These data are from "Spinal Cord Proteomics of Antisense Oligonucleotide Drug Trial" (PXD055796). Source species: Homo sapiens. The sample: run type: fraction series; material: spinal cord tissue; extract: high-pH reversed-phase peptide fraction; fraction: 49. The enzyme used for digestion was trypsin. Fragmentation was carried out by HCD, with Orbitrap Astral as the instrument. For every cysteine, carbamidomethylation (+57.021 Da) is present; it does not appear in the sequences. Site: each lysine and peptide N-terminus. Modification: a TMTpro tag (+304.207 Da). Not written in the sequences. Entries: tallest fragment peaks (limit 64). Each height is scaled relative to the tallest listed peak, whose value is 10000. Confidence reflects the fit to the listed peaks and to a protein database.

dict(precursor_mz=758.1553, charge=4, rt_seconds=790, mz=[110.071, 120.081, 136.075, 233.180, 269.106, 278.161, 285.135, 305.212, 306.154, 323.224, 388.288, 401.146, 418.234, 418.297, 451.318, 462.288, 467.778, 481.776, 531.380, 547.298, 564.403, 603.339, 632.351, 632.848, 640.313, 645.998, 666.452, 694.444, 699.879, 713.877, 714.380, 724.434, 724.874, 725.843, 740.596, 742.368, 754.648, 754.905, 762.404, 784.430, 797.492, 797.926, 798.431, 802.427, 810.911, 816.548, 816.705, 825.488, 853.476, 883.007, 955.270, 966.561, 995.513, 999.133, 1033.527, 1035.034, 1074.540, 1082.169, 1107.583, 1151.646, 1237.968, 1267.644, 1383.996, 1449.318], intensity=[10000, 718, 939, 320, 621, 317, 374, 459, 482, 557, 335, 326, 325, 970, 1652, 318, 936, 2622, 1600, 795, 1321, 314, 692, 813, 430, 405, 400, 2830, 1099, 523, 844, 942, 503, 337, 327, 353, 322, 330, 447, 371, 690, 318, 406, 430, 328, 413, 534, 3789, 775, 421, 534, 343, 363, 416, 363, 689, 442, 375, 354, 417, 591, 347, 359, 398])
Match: LLYMHMLGYPAHFGQLECLK (0.99)
Modifications: only the fixed ones
Chemical formula: C128[13C]14H219N29[15N]4O33S3
Monoisotopic mass: 3028.5986 Da
Intensity explained: 72%
Protein: AP-1 complex subunit gamma-1 (AP1G1, O43747)
Position in protein: 53-72
Organism: Homo sapiens
Stretches of unproven order: L7-G8, H12-F13
Labelled peaks: imm H 110.071; imm F 120.081; imm Y 136.075; MH internal 269.106; HF internal 285.135; tag ion 305.212; PAH internal 306.154; y4-H2O²⁺ 418.234; b1 418.297; y1 451.318; b5²⁺ 481.776; b2 531.380; b6²⁺ 547.298; y2 564.403; b8²⁺ 632.351; b8²⁺ isotope 632.848; b14³⁺ 645.998; a3 666.452; b3 694.444; b9²⁺ 713.877; b9²⁺ isotope 714.380; y3 724.434; b10²⁺ 762.404; a4 797.492; b11²⁺ 797.926; b11²⁺ isotope 798.431; y11²⁺ 802.427; b4 825.488; y4 853.476; y5 966.561; y7 1151.646